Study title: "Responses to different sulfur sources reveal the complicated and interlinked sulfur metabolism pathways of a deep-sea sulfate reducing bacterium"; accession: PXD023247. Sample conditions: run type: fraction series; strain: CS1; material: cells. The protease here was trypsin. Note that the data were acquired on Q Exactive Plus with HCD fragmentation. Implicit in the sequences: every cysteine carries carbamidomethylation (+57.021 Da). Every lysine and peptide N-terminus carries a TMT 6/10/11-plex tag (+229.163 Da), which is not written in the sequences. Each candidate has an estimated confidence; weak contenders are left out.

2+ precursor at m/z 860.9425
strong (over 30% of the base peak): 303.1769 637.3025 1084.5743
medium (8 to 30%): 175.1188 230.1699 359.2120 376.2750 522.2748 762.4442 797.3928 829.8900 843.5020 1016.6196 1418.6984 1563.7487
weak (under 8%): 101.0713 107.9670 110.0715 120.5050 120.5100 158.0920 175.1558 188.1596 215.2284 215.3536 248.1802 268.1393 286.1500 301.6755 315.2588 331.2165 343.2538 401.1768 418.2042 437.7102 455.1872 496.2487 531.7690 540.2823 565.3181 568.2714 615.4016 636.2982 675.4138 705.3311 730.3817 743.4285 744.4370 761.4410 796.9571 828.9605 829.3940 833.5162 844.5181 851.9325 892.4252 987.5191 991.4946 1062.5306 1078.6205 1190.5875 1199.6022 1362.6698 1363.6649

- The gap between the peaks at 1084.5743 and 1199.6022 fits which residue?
  Gap: 115.0279 | Match: aspartate (D) | Residue mass: 115.0269

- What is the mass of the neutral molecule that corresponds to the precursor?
  M = (m/z − 1.00728) × 2 = 1719.870 Da.

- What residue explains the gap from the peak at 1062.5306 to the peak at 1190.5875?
  Difference 128.0569, in line with glutamine (Q) (residue mass 128.0586).

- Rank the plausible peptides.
  EYDPSAVAQIDGAR
Conf.: 99%
Next best: -

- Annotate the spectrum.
  175.1188 (y1) | 303.1769 (y3) | 418.2042 (y4) | 730.3817 (y7) | 987.5191 (y10) | 1084.5743 (y11) | 1199.6022 (y12) | 1362.6698 (y13) | 359.2120 (b1) | 522.2748 (b2) | 637.3025 (b3) | 892.4252 (b6) | 991.4946 (b7) | 1062.5306 (b8) | 1190.5875 (b9) | 1418.6984 (b11) | 158.0920 (y1-NH3) | 286.1500 (y3-NH3) | 401.1768 (y4-NH3) | 331.2165 (a1) | 851.9325 (p-H2O²⁺) | 101.0713 (Q immonium) | 230.1699 (cleaved tag) | 1363.6649 (y13 isotope)